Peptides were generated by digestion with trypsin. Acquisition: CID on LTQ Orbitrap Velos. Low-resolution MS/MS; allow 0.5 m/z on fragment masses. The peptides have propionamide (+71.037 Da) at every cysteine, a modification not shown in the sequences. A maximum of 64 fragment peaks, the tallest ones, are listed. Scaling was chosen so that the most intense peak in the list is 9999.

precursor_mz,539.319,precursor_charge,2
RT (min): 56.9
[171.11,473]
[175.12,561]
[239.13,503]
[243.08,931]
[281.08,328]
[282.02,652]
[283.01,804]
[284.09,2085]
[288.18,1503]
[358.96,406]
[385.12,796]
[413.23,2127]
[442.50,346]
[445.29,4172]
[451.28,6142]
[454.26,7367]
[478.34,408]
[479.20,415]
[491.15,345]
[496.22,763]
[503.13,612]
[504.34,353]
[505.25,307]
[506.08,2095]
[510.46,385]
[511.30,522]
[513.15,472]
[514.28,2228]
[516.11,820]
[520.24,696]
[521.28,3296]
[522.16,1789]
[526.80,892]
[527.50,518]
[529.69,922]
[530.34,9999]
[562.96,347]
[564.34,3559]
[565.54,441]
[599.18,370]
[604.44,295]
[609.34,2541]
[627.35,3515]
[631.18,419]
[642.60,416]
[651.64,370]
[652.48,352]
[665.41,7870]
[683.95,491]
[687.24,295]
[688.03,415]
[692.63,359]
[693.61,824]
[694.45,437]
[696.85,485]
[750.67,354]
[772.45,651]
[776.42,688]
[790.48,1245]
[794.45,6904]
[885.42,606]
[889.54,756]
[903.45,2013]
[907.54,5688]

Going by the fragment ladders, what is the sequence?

Charge 2+ and m/z 539.319 put the neutral mass of the precursor at 1076.623 Da.

y ladder, starting at 19.018 for water plus a proton, read from the C-terminus:
y1 175.12: +156.10 = R
y2 288.18: +113.06 = L/I
y3 451.28: +163.10 = Y
y4 564.34: +113.06 = L/I
y5 665.41: +101.07 = T
y6 794.45: +129.04 = E
y7 907.54: +113.09 = L/I
Subtract the last y ion from the whole peptide (MH+): 170.09 = perhaps A + V, or G + L/I (order unknown)

b ions read from the N-terminal end; the starting point is a proton (1.007):
b2 171.11: +170.10 = perhaps A + V, or G + L/I (order unknown)
b3 284.09: +112.98 = L/I
b4 413.23: +129.14 = E
b5 514.28: +101.05 = T
b6 627.35: +113.07 = L/I
b7 790.48: +163.13 = Y
b8 903.45: +112.97 = L/I
From: last b ion; to: whole peptide (MH+ - H2O); difference: 156.17 = R

That gives (170.10 Da)LETLYLR; these steps do not settle the rest. I and L are not distinguished.

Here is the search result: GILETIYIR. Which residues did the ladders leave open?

170.10 Da is GI, whose residues add up to 170.106.
The peptide's calculated mass is 1076.623 Da.

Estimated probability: 0.99
What each peak is: b2 = 171.11 | y1 = 175.12 | y4++ = 283.01 | b3 = 284.09 | y2 = 288.18 | b4 = 413.23 | y3 = 451.28 | y7++ = 454.26 | b5-H2O = 496.22 | b5 = 514.28 | precursor-H2O++ = 530.34 | y4 = 564.34 | b6-H2O = 609.34 | b6 = 627.35 | y5 = 665.41 | b7-H2O = 772.45 | y6-H2O = 776.42 | b7 = 790.48 | y6 = 794.45 | b8-H2O = 885.42 | y7-H2O = 889.54 | b8 = 903.45 | y7 = 907.54